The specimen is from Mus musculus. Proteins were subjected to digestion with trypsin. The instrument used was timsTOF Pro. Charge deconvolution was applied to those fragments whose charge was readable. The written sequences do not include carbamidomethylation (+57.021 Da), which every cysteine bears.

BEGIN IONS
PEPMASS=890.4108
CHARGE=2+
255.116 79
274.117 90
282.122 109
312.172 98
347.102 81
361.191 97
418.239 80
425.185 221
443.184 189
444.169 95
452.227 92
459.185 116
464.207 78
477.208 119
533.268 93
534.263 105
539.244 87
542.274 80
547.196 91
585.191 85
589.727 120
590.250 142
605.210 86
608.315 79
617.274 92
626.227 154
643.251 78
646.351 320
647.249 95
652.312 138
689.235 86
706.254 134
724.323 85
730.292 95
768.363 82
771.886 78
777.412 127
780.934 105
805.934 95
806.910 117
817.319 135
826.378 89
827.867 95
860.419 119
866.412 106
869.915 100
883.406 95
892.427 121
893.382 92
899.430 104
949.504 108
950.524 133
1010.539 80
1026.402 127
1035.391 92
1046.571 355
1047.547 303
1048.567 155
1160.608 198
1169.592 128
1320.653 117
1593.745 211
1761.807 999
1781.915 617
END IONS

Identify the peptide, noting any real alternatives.
EGCLCNPGFVLDRDK (secure, 99%)

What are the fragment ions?
  418.239 y3
  533.268 y4
  646.351 y5
  949.504 y8
  1046.571 y9
  1160.608 y10
  1320.653 y11
  1593.745 y13
  347.102 b3
  1035.391 b9
  652.312 y11-NH3^2